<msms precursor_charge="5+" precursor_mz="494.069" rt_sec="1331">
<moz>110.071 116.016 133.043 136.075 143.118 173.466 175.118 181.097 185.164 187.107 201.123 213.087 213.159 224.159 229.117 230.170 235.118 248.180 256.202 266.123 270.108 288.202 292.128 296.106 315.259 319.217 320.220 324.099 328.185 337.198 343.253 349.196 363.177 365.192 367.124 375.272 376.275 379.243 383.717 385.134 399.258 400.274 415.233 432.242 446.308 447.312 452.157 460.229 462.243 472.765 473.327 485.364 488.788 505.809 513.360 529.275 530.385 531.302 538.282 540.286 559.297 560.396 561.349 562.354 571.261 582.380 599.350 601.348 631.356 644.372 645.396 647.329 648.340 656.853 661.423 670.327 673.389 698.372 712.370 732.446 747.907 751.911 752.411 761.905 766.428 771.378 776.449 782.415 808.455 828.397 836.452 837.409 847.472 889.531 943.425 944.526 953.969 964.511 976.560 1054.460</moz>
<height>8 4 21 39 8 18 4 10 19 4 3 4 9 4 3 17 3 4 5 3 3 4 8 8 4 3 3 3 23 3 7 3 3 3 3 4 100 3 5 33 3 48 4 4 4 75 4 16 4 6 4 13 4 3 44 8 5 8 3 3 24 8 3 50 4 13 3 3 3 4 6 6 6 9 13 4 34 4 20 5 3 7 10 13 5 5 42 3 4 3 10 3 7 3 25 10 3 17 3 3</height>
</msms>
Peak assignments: 376.275 [y1 +K[TMT6plex]]; 447.312 [y2 +A]; 224.159 [y2++]; 560.396 [y3 +L]; 732.446 [y5 +GD]; 847.472 [y6 +N[Deamidated]]; 944.526 [y7 +P]; 472.765 [y7++]; 751.911 [y12++]; 343.253 [b1 +[TMT6plex]-L]; 400.274 [b2 +G]; 513.360 [b3 +I]; 673.389 [b4 +C[Carbamidomethyl]]; 836.452 [b5 +Y]; 964.511 [b6 +Q]; 648.340 [b9++ +PPH]; 712.370 [b10++ +Q]; 761.905 [b11++ +V]; 953.969 [b15++]; 415.233 [y6-H2O++]; 315.259 [a1]; 485.364 [a3]; 645.396 [a4]; 808.455 [a5]; 201.123 [int. DL-CO]; 213.087 [int. PN[Deamidated]]; 229.117 [int. DL]; 235.118 [int. PH]; 266.123 [int. HQ]; 270.108 [int. PN[Deamidated]G]; 292.128 [int. YQ]; 296.106 [int. C[Carbamidomethyl]Y-CO]; 324.099 [int. C[Carbamidomethyl]Y]; 363.177 [int. PHQ]; 365.192 [int. HQV]; 385.134 [int. PN[Deamidated]GD]; 452.157 [int. C[Carbamidomethyl]YQ]; 460.229 [int. QPPH]; 462.243 [int. PHQV]; 559.297 [int. PPHQV]; 110.071 [imm. H]; 133.043 [imm. C(cam)]; 136.075 [imm. Y]; 230.170 [intact tag]; 752.411 [y12++ isotope]
Suggested sequence: [TMT6plex]-LGIC[Carbamidomethyl]YQPPHQVPN[Deamidated]GDLAK[TMT6plex], 0.99
Calculated monoisotopic mass: 2465.3143 Da | Bond coverage: 14 of 17 | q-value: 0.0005

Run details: The biological material was derived from Thermochaetoides thermophila. The study asks how the thermophilic fungus Chaetomium thermophilum adapts to high temperature. Mycelia grown for 3 days at the minimum, optimum and maximum growth temperatures (30, 50 and 55 °C) were compared by TMT-labelled quantitative proteomics and HILIC-enriched N-glycoproteomics. The sample: strain: CGMCC 3.17990; material: mycelium; medium: CCM medium; time: 3 days growth; temperature: 30, 50 and 55 °C mixed in one TMT set; fraction: 4. The digesting enzyme was trypsin. Instrument and fragmentation method: Q Exactive Plus, HCD.